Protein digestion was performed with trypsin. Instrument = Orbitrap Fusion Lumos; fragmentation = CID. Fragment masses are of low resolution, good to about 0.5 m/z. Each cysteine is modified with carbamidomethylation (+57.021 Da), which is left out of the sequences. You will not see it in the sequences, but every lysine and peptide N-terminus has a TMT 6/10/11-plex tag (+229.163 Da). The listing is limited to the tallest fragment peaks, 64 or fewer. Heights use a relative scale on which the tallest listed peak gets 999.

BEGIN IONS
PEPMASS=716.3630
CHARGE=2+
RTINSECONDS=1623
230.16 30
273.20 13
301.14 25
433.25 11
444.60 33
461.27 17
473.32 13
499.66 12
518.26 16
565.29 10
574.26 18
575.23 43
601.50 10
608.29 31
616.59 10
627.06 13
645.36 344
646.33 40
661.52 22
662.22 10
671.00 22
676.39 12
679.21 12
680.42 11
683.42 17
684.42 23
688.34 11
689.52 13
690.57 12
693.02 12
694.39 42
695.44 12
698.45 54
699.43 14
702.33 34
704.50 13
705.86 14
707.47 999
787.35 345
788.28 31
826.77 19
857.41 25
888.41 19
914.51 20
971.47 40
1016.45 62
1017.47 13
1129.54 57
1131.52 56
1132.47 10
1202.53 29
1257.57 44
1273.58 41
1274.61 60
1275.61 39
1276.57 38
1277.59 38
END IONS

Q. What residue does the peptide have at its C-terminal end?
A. R, arginine.

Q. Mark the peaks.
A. y5 at 645.36; y7 +PD at 857.41; y9 +GG at 971.47; y10 +C at 1131.52; b1 +A at 301.14; b4 +CGG at 575.23; b6 +PD at 787.35; b7 +T at 888.41; b8 +Q at 1016.45; b9 +I at 1129.54; b10 +Q at 1257.57; precursor-H2O++ at 707.47; y5 M+1 at 646.33; b6 M+1 at 788.28; b8 M+1 at 1017.47; y10 M+1 at 1132.47

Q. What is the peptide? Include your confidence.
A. ACGGPDTQIQR
P(correct): 0.99
Other candidates: none close

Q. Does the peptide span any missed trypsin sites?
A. None were missed.

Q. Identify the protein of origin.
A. Hemicentin-1 (Hmcn1, D3YXG0), residues 4794 to 4804.

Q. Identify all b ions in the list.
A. b1, b4, b6, b7, b8, b9 and b10.

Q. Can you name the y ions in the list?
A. y5, y7, y9 and y10.